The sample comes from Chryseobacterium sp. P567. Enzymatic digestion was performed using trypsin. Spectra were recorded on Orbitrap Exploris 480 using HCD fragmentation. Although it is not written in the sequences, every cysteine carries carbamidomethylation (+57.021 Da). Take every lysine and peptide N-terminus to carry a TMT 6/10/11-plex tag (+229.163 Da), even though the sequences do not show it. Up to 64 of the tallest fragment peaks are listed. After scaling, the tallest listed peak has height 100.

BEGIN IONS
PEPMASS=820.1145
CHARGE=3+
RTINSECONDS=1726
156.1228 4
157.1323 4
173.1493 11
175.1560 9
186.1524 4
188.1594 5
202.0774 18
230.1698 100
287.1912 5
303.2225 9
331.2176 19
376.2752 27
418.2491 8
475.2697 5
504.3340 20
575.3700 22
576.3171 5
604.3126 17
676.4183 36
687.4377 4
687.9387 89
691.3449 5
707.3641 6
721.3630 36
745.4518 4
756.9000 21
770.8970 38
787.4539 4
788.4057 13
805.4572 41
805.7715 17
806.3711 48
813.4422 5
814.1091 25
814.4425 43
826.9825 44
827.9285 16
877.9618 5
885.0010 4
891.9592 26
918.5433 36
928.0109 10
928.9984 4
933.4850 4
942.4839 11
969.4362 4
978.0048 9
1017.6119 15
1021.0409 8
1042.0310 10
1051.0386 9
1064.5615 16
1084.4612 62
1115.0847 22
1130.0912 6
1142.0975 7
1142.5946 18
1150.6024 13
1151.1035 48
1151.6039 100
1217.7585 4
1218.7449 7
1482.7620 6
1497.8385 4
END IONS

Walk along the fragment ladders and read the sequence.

For precursor m/z 820.1145 and charge 3+: neutral mass 2457.322 Da.

The y series goes from the C-terminus, and its starting value is water plus a proton (19.018):
y1 376.2752: +357.2574 = K(+229.16)
y2 504.3340: +128.0588 = Q
y3 575.3700: +71.0360 = A
y4 676.4183: +101.0483 = T
y5 805.4572: +129.0389 = E
y6 918.5433: +113.0861 = L/I
y7 1017.6119: +99.0686 = V
The whole peptide (MH+) lies 1440.72 above the last y ion, matching an unassigned stretch

The b-ion series, read from the N-terminus, with a start of 1.007 (one proton):
b1 331.2176: +330.2103 = T with the terminal +229.16
b2 418.2491: +87.0315 = S
b3 475.2697: +57.0206 = G
b4 604.3126: +129.0429 = E
b5 691.3449: +87.0323 = S
b6 806.3711: +115.0262 = D
b7 969.4362: +163.0651 = Y
b8 1084.4612: +115.0250 = D

Given the precursor mass, the b ion at 1084.4612 and the y ion at 1017.6119 break bonds that are 357.26 apart: K(+229.16)

Matched to TSGESDYDKVIETAQK, 2457.321 Da calc. Caveat: nothing in these steps tells L from I.

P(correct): 99%
Annotated peaks:
tag ion 230.17
a1 303.22
b1 331.22
y1 376.28
b2 418.25
b3 475.27
y2 504.33
y3 575.37
a4 576.32
b4 604.31
y4 676.42
y8^2 687.94
b5 691.34
b9^2 721.36
y9^2 745.45
b10^2 770.90
y5-H2O 787.45
y5 805.46
b6 806.37
prec-H2O^3 814.11
prec-NH3^3 814.44
y10^2 826.98
b12^2 891.96
y6 918.54
y12^2 928.01
b13-H2O^2 933.49
b13^2 942.48
b7 969.44
b14^2 978.00
y7 1017.61
y14^2 1021.04
b15^2 1042.03
y15^2 1064.56
b8 1084.46